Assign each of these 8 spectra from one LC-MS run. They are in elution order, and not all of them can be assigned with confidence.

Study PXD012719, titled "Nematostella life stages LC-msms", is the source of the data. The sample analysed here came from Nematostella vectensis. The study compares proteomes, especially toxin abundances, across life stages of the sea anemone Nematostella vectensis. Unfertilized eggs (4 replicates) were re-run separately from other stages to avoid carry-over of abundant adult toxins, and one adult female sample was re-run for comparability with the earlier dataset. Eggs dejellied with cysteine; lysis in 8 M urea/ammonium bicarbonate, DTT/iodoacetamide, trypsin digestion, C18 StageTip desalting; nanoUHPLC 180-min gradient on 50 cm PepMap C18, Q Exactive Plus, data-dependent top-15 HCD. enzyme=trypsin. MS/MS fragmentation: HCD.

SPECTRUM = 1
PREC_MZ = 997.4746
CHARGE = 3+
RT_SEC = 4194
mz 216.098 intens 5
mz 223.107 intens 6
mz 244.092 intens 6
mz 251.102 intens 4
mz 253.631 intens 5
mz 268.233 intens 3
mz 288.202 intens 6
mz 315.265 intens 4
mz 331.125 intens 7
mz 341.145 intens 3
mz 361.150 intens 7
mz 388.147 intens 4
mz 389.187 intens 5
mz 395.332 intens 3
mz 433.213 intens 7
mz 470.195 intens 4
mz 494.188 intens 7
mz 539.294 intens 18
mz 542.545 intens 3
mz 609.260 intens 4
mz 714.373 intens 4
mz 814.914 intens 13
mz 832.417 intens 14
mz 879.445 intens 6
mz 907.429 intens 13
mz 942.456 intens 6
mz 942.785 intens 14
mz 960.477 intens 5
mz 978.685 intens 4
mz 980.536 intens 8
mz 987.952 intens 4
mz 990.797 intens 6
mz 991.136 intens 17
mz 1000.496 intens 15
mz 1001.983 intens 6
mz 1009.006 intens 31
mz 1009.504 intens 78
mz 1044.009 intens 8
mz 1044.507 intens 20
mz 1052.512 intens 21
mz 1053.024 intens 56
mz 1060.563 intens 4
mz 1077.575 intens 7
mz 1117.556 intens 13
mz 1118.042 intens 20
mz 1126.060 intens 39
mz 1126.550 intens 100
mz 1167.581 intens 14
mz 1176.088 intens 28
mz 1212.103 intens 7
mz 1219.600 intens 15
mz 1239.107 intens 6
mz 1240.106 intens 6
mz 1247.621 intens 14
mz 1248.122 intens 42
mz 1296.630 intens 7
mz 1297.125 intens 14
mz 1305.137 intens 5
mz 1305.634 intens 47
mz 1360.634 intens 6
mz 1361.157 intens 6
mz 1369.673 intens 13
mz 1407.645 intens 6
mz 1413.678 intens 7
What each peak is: 433.213 [y7++], 1077.575 [y9 +VI], 539.294 [y9++], 814.914 [y14++], 960.477 [y16++ +YQ], 1009.006 [y17++ +P], 1052.512 [y18++ +S], 1126.060 [y19++ +F], 1247.621 [y22++ +GSV], 1305.137 [y23++ +D], 251.102 [b2 +YS], 494.188 [b4 +QD], 1060.563 [y9-NH3], 1000.496 [y17-NH3++], 1044.009 [y18-NH3++], 1117.556 [y19-NH3++], 1239.107 [y22-NH3++], 1296.630 [y23-NH3++], 1360.634 [y24-NH3++], 361.150 [b3-H2O], 223.107 [a2], 990.797 [parent-NH3+++], 331.125 [internal SQD], 388.147 [internal SQDG], 991.136 [parent-NH3+++ iso1], 1009.504 [y17++ iso1], 1044.507 [y18-NH3++ iso1], 1248.122 [y22++ iso1], 1297.125 [y23-NH3++ iso1], 1305.634 [y23++ iso1]
First choice: YSQDGSVFSPYQHNGKDVIFTGNRDR selected as M+3
Probability correct: 0.70
Competing matches: YSQDGSVFSPYQ(deam)HNGKDVIFTGNRDR selected as M+2 (confidence 0.15); YSQDGSVFSPYQHN(deam)GKDVIFTGNRDR selected as M+2 (confidence 0.05)
Deamidation and a 13C precursor both add about 1 Da.
Organism: Nematostella vectensis

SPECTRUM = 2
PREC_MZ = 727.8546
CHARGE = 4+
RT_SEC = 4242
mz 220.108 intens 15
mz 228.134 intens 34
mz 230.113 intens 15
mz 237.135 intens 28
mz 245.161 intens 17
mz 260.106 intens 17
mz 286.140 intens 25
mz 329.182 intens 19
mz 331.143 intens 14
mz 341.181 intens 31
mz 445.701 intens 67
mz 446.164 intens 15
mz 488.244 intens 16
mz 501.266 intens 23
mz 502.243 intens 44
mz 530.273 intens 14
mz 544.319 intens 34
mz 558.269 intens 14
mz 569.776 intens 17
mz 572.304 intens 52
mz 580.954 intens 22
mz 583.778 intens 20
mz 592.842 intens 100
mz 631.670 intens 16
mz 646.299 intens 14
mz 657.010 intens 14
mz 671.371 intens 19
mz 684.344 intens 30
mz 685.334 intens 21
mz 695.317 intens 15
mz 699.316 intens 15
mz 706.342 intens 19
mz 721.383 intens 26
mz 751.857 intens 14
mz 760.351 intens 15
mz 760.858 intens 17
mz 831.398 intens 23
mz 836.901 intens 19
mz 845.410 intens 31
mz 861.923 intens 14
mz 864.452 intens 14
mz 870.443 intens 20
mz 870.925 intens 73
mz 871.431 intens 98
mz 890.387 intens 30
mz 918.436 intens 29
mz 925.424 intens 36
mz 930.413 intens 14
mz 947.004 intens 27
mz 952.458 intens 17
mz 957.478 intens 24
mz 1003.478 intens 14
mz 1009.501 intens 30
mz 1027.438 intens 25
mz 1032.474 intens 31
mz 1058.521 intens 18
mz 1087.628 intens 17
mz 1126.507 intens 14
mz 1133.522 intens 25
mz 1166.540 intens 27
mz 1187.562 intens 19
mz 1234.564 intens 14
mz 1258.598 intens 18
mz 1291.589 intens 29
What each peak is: 684.344 [y6], 870.443 [y8 +SV], 957.478 [y9 +S], 1058.521 [y10 +T], 1187.562 [y11 +E], 1258.598 [y12 +A], 870.925 [y17++], 580.954 [y17+++], 952.458 [y18++ +Y], 237.135 [b2 +VH], 890.387 [b7], 445.701 [b7++], 1003.478 [b8 +L], 502.243 [b8++], 1166.540 [b9 +Y], 583.778 [b9++], 760.858 [b13++], 861.923 [y17-H2O++], 695.317 [b12-H2O++], 751.857 [b13-H2O++], 329.182 [internal SLQ], 871.431 [y17++ iso1]
First choice: VHDLC(cam)HQLYPGSLQAETSSVSSHTPR selected as M+2
Probability correct: 0.90
Calculated monoisotopic mass: 2905.3777 Da
Backbone bonds with an ion: 11 of 25
Organism: Nematostella vectensis

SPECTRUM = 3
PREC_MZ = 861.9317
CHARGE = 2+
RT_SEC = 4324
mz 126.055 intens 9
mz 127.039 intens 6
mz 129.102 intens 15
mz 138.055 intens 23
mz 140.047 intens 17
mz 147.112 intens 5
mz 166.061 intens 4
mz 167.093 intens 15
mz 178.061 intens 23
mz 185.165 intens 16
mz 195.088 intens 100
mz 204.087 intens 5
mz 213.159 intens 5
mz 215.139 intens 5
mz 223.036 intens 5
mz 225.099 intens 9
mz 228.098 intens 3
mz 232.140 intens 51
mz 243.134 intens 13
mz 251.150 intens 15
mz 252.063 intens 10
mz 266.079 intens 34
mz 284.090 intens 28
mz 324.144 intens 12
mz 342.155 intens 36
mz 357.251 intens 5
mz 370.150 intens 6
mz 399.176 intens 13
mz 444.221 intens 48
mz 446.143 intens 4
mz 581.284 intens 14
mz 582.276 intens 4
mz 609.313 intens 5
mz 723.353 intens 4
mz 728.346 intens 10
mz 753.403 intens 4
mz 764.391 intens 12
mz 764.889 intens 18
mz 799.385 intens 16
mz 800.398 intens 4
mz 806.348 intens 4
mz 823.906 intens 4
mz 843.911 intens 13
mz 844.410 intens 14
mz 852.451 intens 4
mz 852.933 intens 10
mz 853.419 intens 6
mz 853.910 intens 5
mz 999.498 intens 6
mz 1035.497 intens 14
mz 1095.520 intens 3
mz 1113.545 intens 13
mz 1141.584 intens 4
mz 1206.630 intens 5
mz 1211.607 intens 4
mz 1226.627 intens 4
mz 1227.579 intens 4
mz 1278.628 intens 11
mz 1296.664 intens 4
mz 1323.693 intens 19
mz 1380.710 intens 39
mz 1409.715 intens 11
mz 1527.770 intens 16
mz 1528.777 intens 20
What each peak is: 232.140 [y2 +GR], 444.221 [y4 +PD], 581.284 [y5 +H], 728.346 [y6 +F], 799.385 [y7 +A], 999.498 [y9 +SL], 1113.545 [y10 +N], 1226.627 [y11 +I], 1323.693 [y12 +P], 1380.710 [y13 +G], 1527.770 [y14 +F], 764.391 [y14++], 195.088 [b2 +GH], 342.155 [b3 +F], 399.176 [b4 +G], 609.313 [b6 +PI], 723.353 [b7 +N], 1141.584 [b11], 1278.628 [b12 +H], 1095.520 [y10-H2O], 823.906 [y15-H2O++], 324.144 [b3-H2O], 167.093 [a2], 764.889 [y14++ iso1], 1528.777 [y14 iso1]
First choice: GHFGPINSLAFHPDGR selected as M+1
Probability correct: 0.99
Calculated monoisotopic mass: 1720.8434 Da
Backbone bonds with an ion: 11 of 15
Organism: Nematostella vectensis

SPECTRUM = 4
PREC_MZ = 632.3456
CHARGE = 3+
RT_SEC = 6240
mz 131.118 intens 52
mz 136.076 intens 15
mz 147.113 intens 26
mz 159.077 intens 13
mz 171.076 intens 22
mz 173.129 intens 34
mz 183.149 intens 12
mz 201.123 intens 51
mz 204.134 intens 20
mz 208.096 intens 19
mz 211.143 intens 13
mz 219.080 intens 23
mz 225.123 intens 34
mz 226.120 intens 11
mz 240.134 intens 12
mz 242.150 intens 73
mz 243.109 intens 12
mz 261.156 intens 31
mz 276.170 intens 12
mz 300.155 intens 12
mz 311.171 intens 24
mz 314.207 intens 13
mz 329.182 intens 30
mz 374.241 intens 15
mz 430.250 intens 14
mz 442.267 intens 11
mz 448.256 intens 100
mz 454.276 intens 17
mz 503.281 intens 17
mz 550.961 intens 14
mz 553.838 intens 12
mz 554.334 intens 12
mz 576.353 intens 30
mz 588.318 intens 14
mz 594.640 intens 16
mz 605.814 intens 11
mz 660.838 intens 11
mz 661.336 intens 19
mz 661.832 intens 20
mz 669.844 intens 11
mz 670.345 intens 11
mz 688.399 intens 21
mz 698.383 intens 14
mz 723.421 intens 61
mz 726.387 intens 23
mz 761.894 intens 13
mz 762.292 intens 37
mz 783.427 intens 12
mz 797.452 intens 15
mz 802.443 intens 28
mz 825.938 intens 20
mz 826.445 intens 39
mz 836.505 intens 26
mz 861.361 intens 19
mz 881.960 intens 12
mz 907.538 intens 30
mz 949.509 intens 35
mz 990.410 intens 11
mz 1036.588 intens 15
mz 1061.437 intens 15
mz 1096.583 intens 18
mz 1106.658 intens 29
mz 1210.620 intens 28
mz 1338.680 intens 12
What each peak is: 147.113 [y1 +K], 261.156 [y2 +N], 374.241 [y3 +L], 503.281 [y4 +E], 688.399 [y6 +GK], 802.443 [y7 +N], 949.509 [y8 +F], 1096.583 [y9 +F], 1210.620 [y10 +N], 605.814 [y10++], 1338.680 [y11 +Q], 669.844 [y11++], 726.387 [y12++ +L], 826.445 [y14++ +SL], 242.150 [b2 +IQ], 329.182 [b3 +S], 442.267 [b4 +L], 797.452 [b7 +LQN], 660.838 [y11-H2O++], 661.336 [y11-NH3++], 881.960 [y15-NH3++], 225.123 [b2-NH3], 311.171 [b3-H2O], 314.207 [internal SLL], 661.832 [y11-NH3++ iso1], 670.345 [y11++ iso1]
First choice: IQSLLQNFFNGKELNK selected as M+2
Probability correct: 0.99
Calculated monoisotopic mass: 1892.0156 Da
Backbone bonds with an ion: 13 of 15
Organism: Nematostella vectensis

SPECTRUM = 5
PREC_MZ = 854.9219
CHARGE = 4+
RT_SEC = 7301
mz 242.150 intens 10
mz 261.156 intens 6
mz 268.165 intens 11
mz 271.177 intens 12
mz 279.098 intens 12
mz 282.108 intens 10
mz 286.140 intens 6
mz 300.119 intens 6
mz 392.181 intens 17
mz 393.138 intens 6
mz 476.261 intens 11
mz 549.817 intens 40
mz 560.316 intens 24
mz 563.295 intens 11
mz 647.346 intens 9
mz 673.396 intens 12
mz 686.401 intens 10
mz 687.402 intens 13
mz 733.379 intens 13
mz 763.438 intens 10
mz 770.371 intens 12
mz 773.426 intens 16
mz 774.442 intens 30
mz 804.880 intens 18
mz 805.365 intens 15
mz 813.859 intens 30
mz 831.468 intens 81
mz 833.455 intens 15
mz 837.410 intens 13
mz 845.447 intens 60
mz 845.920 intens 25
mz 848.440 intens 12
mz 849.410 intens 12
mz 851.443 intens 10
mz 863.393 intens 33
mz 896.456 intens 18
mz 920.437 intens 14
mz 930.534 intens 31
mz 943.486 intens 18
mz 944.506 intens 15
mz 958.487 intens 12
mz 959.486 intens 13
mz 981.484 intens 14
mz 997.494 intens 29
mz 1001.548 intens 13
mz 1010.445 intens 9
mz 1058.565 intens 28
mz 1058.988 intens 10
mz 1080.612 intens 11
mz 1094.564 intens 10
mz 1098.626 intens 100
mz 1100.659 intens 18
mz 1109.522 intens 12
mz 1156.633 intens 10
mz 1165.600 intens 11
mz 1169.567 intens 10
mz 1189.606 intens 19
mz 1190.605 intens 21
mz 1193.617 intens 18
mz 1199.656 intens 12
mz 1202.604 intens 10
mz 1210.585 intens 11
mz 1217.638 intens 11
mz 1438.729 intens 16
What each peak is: 560.316 [y5], 673.396 [y6 +I], 774.442 [y7 +T], 831.468 [y8 +G], 930.534 [y9 +V], 1098.626 [y11 +PA], 549.817 [y11++], 1199.656 [y12 +T], 845.447 [y16++], 1193.617 [y24++], 813.859 [b16++], 863.393 [b17++ +V], 1058.988 [b20++ +IYD], 1080.612 [y11-H2O], 242.150 [internal IQ], 268.165 [internal PAV], 279.098 [internal YD], 282.108 [internal PSD-H2O], 300.119 [internal PSD], 392.181 [internal IYD]
First choice: FDDGDTIQHAPSDVGAVIYDVTPAVGTIQVASR selected as M+2
Probability correct: 0.85
Competing matches: anything else (confidence 0.15)
Calculated monoisotopic mass: 3413.6739 Da
Backbone bonds with an ion: 11 of 32
Organism: Nematostella vectensis

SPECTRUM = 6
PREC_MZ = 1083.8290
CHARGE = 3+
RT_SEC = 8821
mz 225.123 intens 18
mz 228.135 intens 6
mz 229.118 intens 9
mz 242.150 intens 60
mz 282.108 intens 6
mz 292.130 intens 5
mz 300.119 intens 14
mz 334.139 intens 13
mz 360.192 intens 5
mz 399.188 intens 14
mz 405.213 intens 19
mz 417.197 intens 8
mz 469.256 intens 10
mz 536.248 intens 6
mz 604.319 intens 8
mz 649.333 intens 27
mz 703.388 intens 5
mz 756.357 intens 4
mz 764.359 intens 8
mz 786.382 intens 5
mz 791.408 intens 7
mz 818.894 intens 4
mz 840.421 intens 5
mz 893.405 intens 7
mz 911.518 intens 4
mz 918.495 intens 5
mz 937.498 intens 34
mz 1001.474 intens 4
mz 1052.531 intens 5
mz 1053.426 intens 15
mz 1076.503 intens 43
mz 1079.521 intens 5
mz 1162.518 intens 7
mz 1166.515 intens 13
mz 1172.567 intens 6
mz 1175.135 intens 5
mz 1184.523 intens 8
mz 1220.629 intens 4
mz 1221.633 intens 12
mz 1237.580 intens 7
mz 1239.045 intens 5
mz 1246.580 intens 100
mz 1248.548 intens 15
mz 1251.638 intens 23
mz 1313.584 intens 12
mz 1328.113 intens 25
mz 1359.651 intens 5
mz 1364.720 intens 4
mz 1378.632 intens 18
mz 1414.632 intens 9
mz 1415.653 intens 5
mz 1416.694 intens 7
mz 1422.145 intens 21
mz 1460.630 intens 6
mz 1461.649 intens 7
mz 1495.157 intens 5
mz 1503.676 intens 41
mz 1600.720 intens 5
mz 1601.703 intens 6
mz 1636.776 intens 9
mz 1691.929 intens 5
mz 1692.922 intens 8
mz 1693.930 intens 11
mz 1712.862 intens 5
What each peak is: 536.248 [y4], 649.333 [y5 +L], 764.359 [y6 +D], 893.405 [y7 +E], 1053.426 [y8 +C(cam)], 1166.515 [y9 +L], 1313.584 [y10 +F], 1414.632 [y11 +T], 1600.720 [y12 +W], 1076.503 [y16++], 1162.518 [y18++ +GD], 1246.580 [y20++ +PA], 1328.113 [y21++ +Y], 1378.632 [y22++ +T], 1422.145 [y23++ +S], 1503.676 [y24++ +Y], 242.150 [b2 +LQ], 405.213 [b3 +Y], 756.357 [b6 +STY], 1237.580 [y20-H2O++], 1495.157 [y24-NH3++], 225.123 [b2-NH3], 229.118 [internal DL], 292.130 [internal QY]
First choice: LQYSTYPAGDTRFFWTFLC(cam)EDLTMER selected as M+2
Probability correct: 0.99
Calculated monoisotopic mass: 3246.4791 Da
Backbone bonds with an ion: 16 of 25
Organism: Nematostella vectensis

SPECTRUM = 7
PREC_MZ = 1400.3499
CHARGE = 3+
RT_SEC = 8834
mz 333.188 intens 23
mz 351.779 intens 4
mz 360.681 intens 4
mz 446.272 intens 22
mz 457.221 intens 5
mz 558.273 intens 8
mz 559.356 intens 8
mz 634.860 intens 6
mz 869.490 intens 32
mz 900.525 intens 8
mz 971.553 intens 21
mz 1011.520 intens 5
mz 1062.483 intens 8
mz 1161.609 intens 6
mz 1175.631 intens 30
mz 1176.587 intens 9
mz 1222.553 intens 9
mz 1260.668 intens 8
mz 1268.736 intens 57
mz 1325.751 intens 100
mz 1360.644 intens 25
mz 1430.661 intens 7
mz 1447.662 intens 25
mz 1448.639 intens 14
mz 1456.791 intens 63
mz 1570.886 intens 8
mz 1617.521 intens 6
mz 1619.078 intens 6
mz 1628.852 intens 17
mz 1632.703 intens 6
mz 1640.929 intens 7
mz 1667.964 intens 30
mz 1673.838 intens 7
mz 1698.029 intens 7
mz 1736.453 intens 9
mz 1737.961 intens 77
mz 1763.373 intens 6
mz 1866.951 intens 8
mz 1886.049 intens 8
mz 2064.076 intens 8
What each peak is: 333.188 [y3 +ASR], 446.272 [y4 +L], 559.356 [y5 +L], 900.525 [y8 +NQV], 971.553 [y9 +A], 1268.736 [y12 +PSL], 634.860 [y12++], 1325.751 [y13 +G], 1456.791 [y14 +M], 1640.929 [y16 +AI], 1737.961 [y17 +P], 869.490 [y17++], 457.221 [b4], 558.273 [b5 +T], 1062.483 [b9], 1360.644 [b12 +LGQ], 1447.662 [b13 +S], 1763.373 [y33-NH3++], 1430.661 [b13-NH3]
First choice: ATFHTPFMELGQSPEGC(cam)SSFTFPAIMGPSLANQVLLASR selected as M+2
Probability correct: 0.90
Calculated monoisotopic mass: 4196.0169 Da
Backbone bonds with an ion: 15 of 38
Organism: Nematostella vectensis

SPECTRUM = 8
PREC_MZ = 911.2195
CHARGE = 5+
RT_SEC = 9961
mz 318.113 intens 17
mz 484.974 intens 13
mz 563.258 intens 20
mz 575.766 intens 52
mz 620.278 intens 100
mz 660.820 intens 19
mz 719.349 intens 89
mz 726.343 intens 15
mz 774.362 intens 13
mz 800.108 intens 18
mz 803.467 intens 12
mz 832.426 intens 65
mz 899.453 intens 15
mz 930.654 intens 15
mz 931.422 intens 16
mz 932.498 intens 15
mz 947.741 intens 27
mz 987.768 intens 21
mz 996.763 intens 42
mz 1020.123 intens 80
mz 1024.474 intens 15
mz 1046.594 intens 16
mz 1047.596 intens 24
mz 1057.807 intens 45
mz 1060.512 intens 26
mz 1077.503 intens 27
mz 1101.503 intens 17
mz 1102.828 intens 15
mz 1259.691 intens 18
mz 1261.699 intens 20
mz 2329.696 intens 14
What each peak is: 563.258 [y4], 620.278 [y5 +G], 719.349 [y6 +V], 832.426 [y7 +L], 1077.503 [y9 +NM], 575.766 [b10++], 660.820 [b12++ +VA], 726.343 [b13++ +M], 1020.123 [b27+++], 1057.807 [b28+++ +L], 1101.503 [b29+++ +M]
First choice: VRDDDMPLAHVAMSVEGC(cam)GWTHPDYFALMVANMLVGSWDR selected as M+3
Probability correct: 0.90
Calculated monoisotopic mass: 4548.0582 Da
Backbone bonds with an ion: 11 of 39
Organism: Nematostella vectensis